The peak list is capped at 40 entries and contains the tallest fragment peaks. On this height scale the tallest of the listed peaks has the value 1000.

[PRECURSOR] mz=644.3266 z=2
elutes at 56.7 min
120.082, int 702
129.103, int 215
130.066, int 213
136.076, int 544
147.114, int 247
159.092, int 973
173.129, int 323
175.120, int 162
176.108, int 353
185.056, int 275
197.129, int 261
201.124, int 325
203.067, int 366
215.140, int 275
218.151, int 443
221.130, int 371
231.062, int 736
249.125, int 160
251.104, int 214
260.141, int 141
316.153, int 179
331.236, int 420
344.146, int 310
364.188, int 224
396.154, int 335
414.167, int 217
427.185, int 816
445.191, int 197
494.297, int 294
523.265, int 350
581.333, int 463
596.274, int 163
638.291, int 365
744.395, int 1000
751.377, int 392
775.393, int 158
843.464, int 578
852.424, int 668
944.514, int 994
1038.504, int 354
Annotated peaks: 147.11 y1+ +K, 218.15 y2+ +A, 331.24 y3+ +L, 494.30 y4+ +Y, 581.33 y5+ +S, 744.40 y6+ +Y, 843.46 y7+ +V, 944.51 y8+ +T, 231.06 b2+ +DD, 344.15 b3+ +I, 445.19 b4+ +T, 129.10 y1-H2O+, 201.12 y2-NH3+, 364.19 y6-NH3++, 427.19 b4-H2O+, 203.07 a2+, 316.15 a3+, 197.13 IT-H2O internal, 215.14 IT internal, 251.10 YS internal, 396.15 YSY-H2O internal, 414.17 YSY internal, 136.08 Y immonium
Ranking:
1. DDITVYSYLAK (confidence 0.99)
Precursor error: -0.6 ppm
Backbone bonds with an ion: 9 of 10
Measured neutral mass: 1286.639 Da
Stretches of unproven order: none
Looks chimeric with: FTWTIDNFSR (2+, m/z 643.81): 175.12 y1+, 249.13 b2+, 523.27 y4+, 638.29 y5+, 751.38 y6+, 852.42 y7+, 1038.50 y8+

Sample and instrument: Cleavage enzyme: trypsin. Fragmentation method: HCD.